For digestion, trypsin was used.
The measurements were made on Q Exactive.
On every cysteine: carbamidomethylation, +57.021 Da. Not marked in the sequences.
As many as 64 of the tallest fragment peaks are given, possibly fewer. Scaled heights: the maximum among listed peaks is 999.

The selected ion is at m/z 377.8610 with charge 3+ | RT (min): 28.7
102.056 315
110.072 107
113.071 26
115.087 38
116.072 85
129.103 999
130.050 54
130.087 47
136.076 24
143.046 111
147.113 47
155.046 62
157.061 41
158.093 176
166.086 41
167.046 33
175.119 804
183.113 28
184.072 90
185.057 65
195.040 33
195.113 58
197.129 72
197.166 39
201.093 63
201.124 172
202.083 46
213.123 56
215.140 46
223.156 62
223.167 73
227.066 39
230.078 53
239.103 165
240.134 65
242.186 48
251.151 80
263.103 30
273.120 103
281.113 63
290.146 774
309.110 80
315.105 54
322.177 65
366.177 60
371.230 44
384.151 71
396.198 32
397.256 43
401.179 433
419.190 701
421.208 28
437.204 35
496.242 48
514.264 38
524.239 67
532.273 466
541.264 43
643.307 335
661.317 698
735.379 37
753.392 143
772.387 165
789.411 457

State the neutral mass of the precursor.
That works out to 1130.561 Da: (m/z − 1.00728) × 3.

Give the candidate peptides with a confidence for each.
NDLKELEDR
Confidence: 99%

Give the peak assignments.
* 102.06 = immonium E
* 158.09 = y1-NH3
* 175.12 = y1
* 201.09 = y3-H2O^2
* 202.08 = a2
* 230.08 = b2
* 242.19 = int. LK
* 273.12 = y2-NH3
* 290.15 = y2
* 371.23 = int. LKE
* 401.18 = y3-H2O
* 419.19 = y3
* 514.26 = y4-H2O
* 532.27 = y4
* 643.31 = y5-H2O
* 661.32 = y5
* 772.39 = y6-NH3
* 789.41 = y6

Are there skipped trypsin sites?
1 skipped, after K4.

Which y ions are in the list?
y1, y2, y3, y4, y5 and y6.